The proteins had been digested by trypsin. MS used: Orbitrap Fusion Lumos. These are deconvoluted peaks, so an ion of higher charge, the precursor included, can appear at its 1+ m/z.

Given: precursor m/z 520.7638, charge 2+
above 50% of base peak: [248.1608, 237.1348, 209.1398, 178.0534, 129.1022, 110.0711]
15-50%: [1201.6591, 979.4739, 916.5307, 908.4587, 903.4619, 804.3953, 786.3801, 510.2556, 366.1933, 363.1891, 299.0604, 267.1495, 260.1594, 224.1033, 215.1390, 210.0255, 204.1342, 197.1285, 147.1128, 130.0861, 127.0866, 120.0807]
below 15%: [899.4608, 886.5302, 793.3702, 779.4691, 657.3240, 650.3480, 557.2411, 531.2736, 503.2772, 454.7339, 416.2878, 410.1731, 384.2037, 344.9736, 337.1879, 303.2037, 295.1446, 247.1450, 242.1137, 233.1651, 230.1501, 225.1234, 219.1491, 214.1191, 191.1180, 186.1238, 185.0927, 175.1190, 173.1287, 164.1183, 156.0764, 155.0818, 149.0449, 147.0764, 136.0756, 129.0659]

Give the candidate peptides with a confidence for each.
HVFFFDTK
Confidence: very high, 99%

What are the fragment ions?
immonium H	110.0711
immonium F	120.0807
y1-H2O	129.1022
y1-NH3	130.0861
y1	147.1128
a2	209.1398
int VF-CO	219.1491
y2-H2O	230.1501
b2	237.1348
int VF	247.1450
y2	248.1608
int FF-CO	267.1495
int FF	295.1446
y3	363.1891
b3-H2O	366.1933
b3	384.2037
int FFD	410.1731
a4	503.2772
y4	510.2556
b4	531.2736
int FFFD	557.2411
y5	657.3240
y6-H2O	786.3801
b6	793.3702
y6	804.3953
y7	903.4619

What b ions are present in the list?
b2, b3, b4 and b6.

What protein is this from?
Probable U3 small nucleolar RNA-associated protein 11 (Utp11, Q9CZJ1), residues 136 to 143.

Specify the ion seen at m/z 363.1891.
At m/z 363.1891 the ion is y3, which denotes the last 3 residues (DTK), charge 1+.